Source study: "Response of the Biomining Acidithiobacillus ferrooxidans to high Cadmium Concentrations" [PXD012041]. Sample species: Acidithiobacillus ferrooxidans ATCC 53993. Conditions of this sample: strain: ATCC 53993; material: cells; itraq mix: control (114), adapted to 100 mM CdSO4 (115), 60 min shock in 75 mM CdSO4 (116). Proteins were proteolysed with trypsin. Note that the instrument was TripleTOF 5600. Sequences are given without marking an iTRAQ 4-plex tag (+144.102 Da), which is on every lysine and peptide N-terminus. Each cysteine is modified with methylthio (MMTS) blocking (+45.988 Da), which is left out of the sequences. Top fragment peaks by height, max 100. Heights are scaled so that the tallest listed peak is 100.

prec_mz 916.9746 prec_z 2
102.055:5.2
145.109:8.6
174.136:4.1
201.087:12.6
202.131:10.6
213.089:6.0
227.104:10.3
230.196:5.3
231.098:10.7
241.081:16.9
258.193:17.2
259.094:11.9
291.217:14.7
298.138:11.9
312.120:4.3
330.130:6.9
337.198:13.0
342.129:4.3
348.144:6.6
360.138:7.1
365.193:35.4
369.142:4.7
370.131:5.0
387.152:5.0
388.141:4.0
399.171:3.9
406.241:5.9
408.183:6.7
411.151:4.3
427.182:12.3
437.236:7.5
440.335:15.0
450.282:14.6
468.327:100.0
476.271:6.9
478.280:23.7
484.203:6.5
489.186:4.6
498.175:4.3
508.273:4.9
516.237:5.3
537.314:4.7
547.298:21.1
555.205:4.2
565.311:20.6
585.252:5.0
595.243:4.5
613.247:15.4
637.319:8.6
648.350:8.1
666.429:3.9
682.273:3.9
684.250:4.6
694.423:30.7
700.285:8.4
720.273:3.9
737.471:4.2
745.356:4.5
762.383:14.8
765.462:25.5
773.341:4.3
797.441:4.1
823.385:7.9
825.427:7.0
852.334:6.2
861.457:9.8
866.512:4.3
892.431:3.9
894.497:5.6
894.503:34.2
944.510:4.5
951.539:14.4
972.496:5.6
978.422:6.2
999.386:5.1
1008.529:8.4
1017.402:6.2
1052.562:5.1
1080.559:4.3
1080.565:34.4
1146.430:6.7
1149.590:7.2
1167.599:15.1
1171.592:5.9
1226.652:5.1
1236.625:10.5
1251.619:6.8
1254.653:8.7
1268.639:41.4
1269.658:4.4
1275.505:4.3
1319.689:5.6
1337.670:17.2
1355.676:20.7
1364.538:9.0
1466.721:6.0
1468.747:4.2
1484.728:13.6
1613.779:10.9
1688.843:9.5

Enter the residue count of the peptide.
Number of residues: 13.

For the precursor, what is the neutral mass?
Multiplying (m/z − 1.00728) by 2 gives a neutral mass of 1831.935 Da.

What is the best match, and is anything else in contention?
1. GYLSPYFVNNQDK	secure

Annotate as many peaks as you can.
145.11 cleaved tag; 174.14 a1; 202.13 b1; 291.22 y1; 337.20 a2; 365.19 b2; 406.24 y2; 450.28 a3; 478.28 b3; 537.31 a4; 547.30 b4-H2O; 565.31 b4; 648.35 y4; 745.36 y5-NH3; 762.38 y5; 825.43 b6; 861.46 y6; 972.50 b7; 1008.53 y7; 1167.60 b9-H2O; 1171.59 y8; 1251.62 y9-NH3; 1268.64 y9; 1337.67 y10-H2O; 1355.68 y10; 1468.75 y11

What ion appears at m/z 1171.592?
Ion: y8. m/z: 1171.592. Corresponds to the last 8 residues (YFVNNQDK), charge 1+.

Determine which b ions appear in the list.
b1, b2, b3, b4, b6 and b7.